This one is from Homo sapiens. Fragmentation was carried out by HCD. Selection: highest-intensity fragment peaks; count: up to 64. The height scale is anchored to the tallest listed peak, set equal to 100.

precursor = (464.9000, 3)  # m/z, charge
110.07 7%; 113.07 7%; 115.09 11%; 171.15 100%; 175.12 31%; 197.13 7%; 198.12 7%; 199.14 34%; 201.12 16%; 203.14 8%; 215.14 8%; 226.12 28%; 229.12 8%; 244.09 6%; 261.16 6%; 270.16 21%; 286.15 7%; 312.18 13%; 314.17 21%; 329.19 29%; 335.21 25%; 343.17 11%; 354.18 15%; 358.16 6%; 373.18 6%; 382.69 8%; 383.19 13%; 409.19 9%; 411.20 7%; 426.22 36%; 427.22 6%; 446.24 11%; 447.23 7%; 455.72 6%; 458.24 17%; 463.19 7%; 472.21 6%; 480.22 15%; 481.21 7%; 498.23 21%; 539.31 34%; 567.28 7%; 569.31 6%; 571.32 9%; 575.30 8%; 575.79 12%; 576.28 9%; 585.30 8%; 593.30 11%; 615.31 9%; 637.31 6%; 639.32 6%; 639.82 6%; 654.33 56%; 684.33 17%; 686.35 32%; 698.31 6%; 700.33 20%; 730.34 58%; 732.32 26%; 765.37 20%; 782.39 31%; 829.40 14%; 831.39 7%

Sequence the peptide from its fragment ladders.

Converting the precursor at m/z 464.9000 (3+) to neutral mass gives 1391.678 Da.

y ions read from the C-terminal end; the starting point is water plus a proton (19.018):
y1 175.12: +156.10 = R
y2 312.18: +137.06 = H
y3 426.22: +114.04 = N
y4 539.31: +113.09 = L/I
y5 654.33: +115.02 = D
y6 782.39: +128.06 = Q
The whole peptide (MH+) lies 610.30 above the last y ion, matching an unread stretch

From a start of one proton (1.007), the b ions read from the N-terminal end:
b2 226.12: +225.11 = possibly P + Q (order not shown)
b3 354.18: +128.06 = Q
b4 411.20: +57.02 = G
b5 498.23: +87.03 = S

b 498.23 plus y 782.39 differs from the neutral mass plus two protons by 113.07 = L/I

That gives [gap 225.11]QGSLQDLNHR; these steps do not settle the rest. Mass does not tell L from I, so L stands for either.

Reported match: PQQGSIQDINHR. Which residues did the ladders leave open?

225.11: PQ, 225.111 by calculation
Total: 1391.691 Da calculated, 1391.678 Da from the precursor.

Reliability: high
Annotation: immonium H (110.07), y1 (175.12), a2 (198.12), internal SI (201.12), b2 (226.12), internal QD (244.09), y4(2+) (270.16), y2 (312.18), b3 (354.18), y6-H2O(2+) (382.69), y6-NH3(2+) (383.19), y3-NH3 (409.19), b4 (411.20), y3 (426.22), b5-H2O (480.22), b5 (498.23), y4 (539.31), y10-H2O(2+) (575.30), b6-H2O (593.30), y5-NH3 (637.31), y11-H2O(2+) (639.32), y11-H2O(2+) isotope (639.82), y5 (654.33), y6-NH3 (765.37), y6 (782.39)